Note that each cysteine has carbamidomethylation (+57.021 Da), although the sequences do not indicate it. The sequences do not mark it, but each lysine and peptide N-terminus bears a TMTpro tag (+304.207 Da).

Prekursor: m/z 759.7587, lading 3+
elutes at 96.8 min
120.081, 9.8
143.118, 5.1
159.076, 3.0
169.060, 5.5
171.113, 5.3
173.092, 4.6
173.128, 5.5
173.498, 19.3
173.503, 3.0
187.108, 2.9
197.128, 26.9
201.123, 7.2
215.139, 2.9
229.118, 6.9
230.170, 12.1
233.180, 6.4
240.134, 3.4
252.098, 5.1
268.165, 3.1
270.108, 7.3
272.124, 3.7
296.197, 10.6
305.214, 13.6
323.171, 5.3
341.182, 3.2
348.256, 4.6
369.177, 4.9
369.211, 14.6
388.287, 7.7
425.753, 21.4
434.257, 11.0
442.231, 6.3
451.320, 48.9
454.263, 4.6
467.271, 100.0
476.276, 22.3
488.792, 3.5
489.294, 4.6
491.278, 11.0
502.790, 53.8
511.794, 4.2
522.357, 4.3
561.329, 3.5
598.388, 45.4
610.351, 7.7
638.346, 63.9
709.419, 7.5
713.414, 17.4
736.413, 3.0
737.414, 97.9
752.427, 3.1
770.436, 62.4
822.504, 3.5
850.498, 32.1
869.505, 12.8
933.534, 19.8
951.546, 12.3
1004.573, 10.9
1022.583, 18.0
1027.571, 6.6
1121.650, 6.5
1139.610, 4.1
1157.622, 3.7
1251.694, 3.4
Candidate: EGFVLTAVEGTVGDFK
Assignment confidence: 0.99
Other contenders: none
PTMs: only the fixed ones
Formula: C92[13C]14H167N19[15N]4O31
Precursor mass error: -0.3 ppm
Matched intensity: 62%
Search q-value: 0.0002
Protein match: Nodal modulator 1 (Nomo1, D3ZSA9)
Location: 848-863
Stretches of unproven order: G10-T11
Peak identities:
m/z 737.41: b4+
m/z 638.35: b3+
m/z 770.44: y4+
m/z 451.32: y1+
m/z 598.39: y2+
m/z 850.50: b5+
m/z 197.13: int LT-H2O
m/z 933.53: b6-H2O+
m/z 1022.58: b7+
m/z 713.41: y3+
m/z 305.21: intact tag
m/z 869.51: y5+
m/z 951.55: b6+
m/z 491.28: b2+
m/z 434.26: b1+
m/z 1004.57: b7-H2O+
m/z 120.08: imm F
m/z 610.35: a3+
m/z 709.42: a4+
m/z 201.12: int TV
m/z 229.12: int VE
m/z 1027.57: y7+
m/z 1121.65: b8+
m/z 173.13: int TV-CO
m/z 171.11: int AV
m/z 143.12: int AV-CO
m/z 173.09: int TA
m/z 272.12: int VGD
m/z 822.50: a5+
m/z 752.43: y4-H2O+
m/z 159.08: int GT
m/z 215.14: int LT

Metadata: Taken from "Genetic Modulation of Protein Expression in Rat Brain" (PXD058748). The material is from Rattus norvegicus. Whole brain lysed in urea, Lys-C and trypsin digestion, 11-plex or 16-plex TMT labelling, offline basic reversed-phase fractionation, acidic LC-MS/MS on Orbitrap Fusion. Recorded for this sample: material: whole brain. Proteins were subjected to digestion with trypsin. Recorded with HCD fragmentation (instrument: Orbitrap Fusion).